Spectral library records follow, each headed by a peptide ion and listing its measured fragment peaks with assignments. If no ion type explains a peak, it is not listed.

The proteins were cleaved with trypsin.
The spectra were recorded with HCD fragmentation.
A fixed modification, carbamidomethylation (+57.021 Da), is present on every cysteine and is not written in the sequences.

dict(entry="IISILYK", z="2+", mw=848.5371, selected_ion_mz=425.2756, data=[(147.112, 27, "y(1)"), (173.128, 18, "int. IS-CO"), (199.180, 100, "a(2)"), (201.123, 42, "int. IS"), (227.175, 14, "b(2)"), (249.161, 6, "int. LY-CO"), (277.155, 3, "int. LY"), (292.165, 7, "y(2)-H2O"), (296.197, 17, "b(3)-H2O"), (310.176, 68, "y(2)"), (314.207, 53, "b(3)"), (399.296, 2, "a(4)"), (423.259, 40, "y(3)"), (427.292, 3, "b(4)"), (477.272, 6, "int. SILY"), (536.344, 8, "y(4)"), (623.375, 91, "y(5)"), (736.460, 39, "y(6)")])
Probability correct: 0.99

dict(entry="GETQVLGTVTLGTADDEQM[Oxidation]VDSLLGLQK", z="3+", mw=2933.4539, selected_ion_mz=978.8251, data=[(147.112, 16, "y(1)"), (159.076, 13, "a(2)"), (187.072, 22, "b(2)"), (201.123, 6, "int. TV"), (212.103, 13, "int. TQ-H2O"), (230.113, 31, "int. TQ"), (257.160, 15, "y(2)-H2O"), (258.143, 28, "y(2)-NH3"), (270.108, 17, "b(3)-H2O"), (275.171, 32, "y(2)"), (288.119, 13, "b(3)"), (329.183, 14, "int. TQV"), (388.255, 18, "y(3)"), (398.166, 22, "b(4)-H2O"), (445.277, 100, "y(4)"), (487.252, 6, "a(5)"), (497.238, 15, "b(5)-H2O"), (498.224, 15, "b(5)-NH3"), (515.246, 26, "b(5)"), (558.360, 52, "y(5)"), (615.329, 6, "y(11)-H2O²⁺"), (628.331, 18, "b(6)"), (671.443, 8, "y(6)"), (685.351, 6, "b(7)"), (768.393, 7, "b(8)-H2O"), (786.407, 6, "b(8)"), (867.454, 26, "b(9)-H2O"), (873.503, 73, "y(8)"), (966.476, 7, "y(18)-NH3²⁺"), (972.572, 51, "y(9)"), (1055.604, 15, "y(10)-CH4SO"), (1119.604, 32, "y(10)"), (1358.699, 7, "y(12)-H2O"), (1376.713, 15, "y(12)"), (1491.740, 13, "y(13)"), (1542.758, 6, "y(14)-CH4SO"), (1606.767, 17, "y(14)"), (1835.853, 14, "y(17)")])
Probability correct: 0.99

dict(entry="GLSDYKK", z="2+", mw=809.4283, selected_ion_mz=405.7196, data=[(143.118, 100, "a(2)"), (147.113, 15, "y(1)"), (171.113, 16, "b(2)"), (173.130, 1, "int. LS-CO"), (201.122, 2, "int. LS"), (203.065, 2, "int. SD"), (257.195, 2, "y(2)-H2O"), (275.206, 13, "y(2)"), (292.165, 21, "int. YK"), (320.668, 7, "y(5)²⁺"), (366.130, 6, "int. SDY"), (377.211, 3, "y(6)²⁺"), (396.717, 10, "prec-H2O²⁺"), (438.269, 34, "y(3)"), (553.299, 10, "y(4)"), (622.322, 3, "y(5)-H2O"), (640.328, 84, "y(5)"), (664.334, 3, "b(6)")])
Probability correct: 0.98

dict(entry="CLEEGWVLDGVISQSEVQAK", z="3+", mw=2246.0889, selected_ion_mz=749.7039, data=[(147.112, 19, "y(1)"), (159.092, 13, "Imm-W"), (201.123, 23, "y(2)-NH3"), (215.140, 7, "int. LE-CO"), (216.097, 7, "int. SQ"), (217.082, 6, "int. SE"), (218.150, 17, "y(2)"), (228.134, 17, "int. VQ"), (229.118, 23, "int. LD"), (243.134, 15, "int. LE"), (246.127, 19, "a(2)"), (274.122, 7, "b(2)"), (286.140, 14, "int. LDG"), (328.196, 15, "y(3)-H2O"), (329.184, 16, "y(3)-NH3"), (346.209, 23, "y(3)"), (403.166, 22, "b(3)"), (445.276, 27, "y(4)"), (574.323, 8, "y(5)"), (644.318, 15, "y(6)-NH3"), (661.353, 44, "y(6)"), (772.376, 20, "y(7)-NH3"), (775.304, 29, "b(6)"), (789.415, 23, "y(7)"), (874.380, 39, "b(7)"), (876.443, 100, "y(8)"), (989.525, 64, "y(9)"), (1145.633, 7, "y(11)"), (1159.517, 13, "b(10)"), (1160.517, 15, "b(10)+i"), (1260.637, 17, "y(12)")])
Probability correct: 0.99

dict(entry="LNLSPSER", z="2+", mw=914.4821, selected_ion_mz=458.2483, data=[(175.119, 28, "y(1)"), (185.092, 4, "int. SP"), (200.139, 17, "a(2)"), (211.107, 23, "b(2)-NH3"), (228.134, 82, "b(2)"), (304.163, 3, "y(2)"), (341.218, 7, "b(3)"), (411.218, 6, "b(4)-NH3"), (471.219, 14, "y(4)-NH3"), (488.246, 100, "y(4)"), (558.247, 3, "y(5)-NH3"), (575.277, 83, "y(5)"), (688.360, 74, "y(6)"), (785.382, 4, "y(7)-NH3"), (802.404, 36, "y(7)")])
Probability correct: 0.99